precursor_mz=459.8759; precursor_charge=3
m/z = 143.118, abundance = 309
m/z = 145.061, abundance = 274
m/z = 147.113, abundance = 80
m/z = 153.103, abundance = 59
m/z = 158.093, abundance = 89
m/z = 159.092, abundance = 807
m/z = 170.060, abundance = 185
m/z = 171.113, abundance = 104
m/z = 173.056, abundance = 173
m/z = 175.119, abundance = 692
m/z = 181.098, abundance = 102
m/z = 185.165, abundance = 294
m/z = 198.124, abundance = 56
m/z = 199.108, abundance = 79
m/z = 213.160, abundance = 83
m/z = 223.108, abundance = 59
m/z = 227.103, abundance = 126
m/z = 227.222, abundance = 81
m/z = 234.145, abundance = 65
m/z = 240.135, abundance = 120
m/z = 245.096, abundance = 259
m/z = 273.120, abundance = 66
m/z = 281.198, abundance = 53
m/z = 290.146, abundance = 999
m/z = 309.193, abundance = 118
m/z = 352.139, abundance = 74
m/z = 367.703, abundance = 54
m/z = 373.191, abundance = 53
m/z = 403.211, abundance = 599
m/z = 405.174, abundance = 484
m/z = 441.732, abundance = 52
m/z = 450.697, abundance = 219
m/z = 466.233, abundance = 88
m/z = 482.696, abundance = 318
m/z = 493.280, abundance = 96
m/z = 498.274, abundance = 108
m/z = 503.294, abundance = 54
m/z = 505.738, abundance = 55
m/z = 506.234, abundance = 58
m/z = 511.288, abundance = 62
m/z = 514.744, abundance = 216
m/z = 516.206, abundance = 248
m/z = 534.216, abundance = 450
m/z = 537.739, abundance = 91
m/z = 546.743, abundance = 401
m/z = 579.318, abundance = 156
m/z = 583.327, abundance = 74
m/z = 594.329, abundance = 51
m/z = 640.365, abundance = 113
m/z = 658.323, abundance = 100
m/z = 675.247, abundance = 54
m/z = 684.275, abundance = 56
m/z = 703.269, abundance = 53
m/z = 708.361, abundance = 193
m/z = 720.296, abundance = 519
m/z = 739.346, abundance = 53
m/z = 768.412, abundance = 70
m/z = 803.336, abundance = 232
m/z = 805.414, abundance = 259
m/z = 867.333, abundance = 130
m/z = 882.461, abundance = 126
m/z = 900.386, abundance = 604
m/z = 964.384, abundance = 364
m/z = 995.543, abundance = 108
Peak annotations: 290.146 = y2; 159.092 = immonium W; 175.119 = y1; 900.386 = y7-CH4SO; 720.296 = y5; 405.174 = y3; 534.216 = y4; 546.743 = y8++; 964.384 = y7; 482.696 = y7++; 143.118 = int(GI-CO); 145.061 = a2; 245.096 = int(PM[Oxidation]); 516.206 = y4-H2O; 803.336 = y6-CH4SO; 450.697 = y7-CH4SO++; 514.744 = y8-CH4SO++; 173.056 = b2; 867.333 = y6; 171.113 = int(GI); 658.323 = b6; 493.280 = b5-H2O; 537.739 = y8-H2O++; 158.093 = y1-NH3; 199.108 = b4-NH3++; 352.139 = y5-NH3++; 273.120 = y2-NH3; 511.288 = b5; 675.247 = int(PM[Oxidation]WED); 703.269 = y5-NH3; 373.191 = int(KPM[Oxidation]); 594.329 = b6-CH4SO
Matches:
1. DGIKPM[Oxidation]WEDDR, 0.99
Elemental formula: C58H88N16O21S
Calculated mass: 1376.6031 Da
Explained intensity: 70%
Bonds covered: 9 of 10
Source protein: Eukaryotic translation initiation factor 4E family member 1c isoform X1 (eif4e1c, A0AC58H109)
Organism: Danio rerio
Precursor neutral mass: 1376.606 Da
Residues the ladder does not order: D1-G2
Likely interfering peptide: IPEITMSK, charge 2, m/z 459.75; its peaks: 147.113 = y1; 234.145 = y2; 466.233 = y4; 579.318 = y5; 708.361 = y6; 805.414 = y7

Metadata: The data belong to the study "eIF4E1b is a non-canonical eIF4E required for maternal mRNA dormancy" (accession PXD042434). Derived from Danio rerio. Cleaved with trypsin. Fragmentation: HCD.